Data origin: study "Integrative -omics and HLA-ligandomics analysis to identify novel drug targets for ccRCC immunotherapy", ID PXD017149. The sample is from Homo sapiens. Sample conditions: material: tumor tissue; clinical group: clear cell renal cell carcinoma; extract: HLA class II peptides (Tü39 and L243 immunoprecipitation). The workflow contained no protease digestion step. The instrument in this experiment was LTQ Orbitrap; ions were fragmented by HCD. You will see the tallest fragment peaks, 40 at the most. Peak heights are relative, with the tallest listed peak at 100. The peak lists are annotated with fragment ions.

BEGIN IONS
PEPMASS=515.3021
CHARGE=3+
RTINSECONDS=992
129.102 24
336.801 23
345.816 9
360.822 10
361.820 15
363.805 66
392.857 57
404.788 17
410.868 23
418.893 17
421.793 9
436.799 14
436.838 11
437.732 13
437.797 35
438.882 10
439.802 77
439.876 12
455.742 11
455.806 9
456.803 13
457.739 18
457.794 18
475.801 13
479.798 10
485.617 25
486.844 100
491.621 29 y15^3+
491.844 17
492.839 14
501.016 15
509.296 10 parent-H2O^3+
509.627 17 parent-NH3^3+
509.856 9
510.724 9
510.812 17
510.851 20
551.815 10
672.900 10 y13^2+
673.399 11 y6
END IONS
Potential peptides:
  AGAGKVTKSAQKAQKA: 60%
  none of these: 40%